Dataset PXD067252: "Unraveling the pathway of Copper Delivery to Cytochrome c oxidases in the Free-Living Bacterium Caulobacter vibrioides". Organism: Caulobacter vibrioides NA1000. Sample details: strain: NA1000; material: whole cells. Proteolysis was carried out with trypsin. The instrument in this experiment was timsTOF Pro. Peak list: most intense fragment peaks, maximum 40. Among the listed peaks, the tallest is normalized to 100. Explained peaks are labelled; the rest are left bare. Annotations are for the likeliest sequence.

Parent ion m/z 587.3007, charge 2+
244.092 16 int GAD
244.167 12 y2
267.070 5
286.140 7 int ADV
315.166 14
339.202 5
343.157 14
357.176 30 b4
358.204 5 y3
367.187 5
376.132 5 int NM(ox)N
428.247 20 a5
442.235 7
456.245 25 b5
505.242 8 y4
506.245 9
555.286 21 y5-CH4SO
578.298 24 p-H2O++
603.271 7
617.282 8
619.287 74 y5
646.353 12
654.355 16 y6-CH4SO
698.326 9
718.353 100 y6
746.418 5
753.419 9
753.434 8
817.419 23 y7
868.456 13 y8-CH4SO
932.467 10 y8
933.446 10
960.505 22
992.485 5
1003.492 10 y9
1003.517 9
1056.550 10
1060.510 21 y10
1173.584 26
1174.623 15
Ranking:
1. LGADVVNM(ox)NPK [99%]
Elemental formula: C49H84N14O17S | Monoisotopic mass: 1172.5860 Da | Error: +0.8 ppm | Backbone bonds with an ion: 9 of 10 | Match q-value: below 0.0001 | Protein: Aspartate carbamoyltransferase catalytic subunit (pyrB, Q9A5K4) | Location: 90-100 | Protein's organism: Caulobacter vibrioides | Measured neutral mass: 1172.587 Da | Stretches of unproven order: P10-K11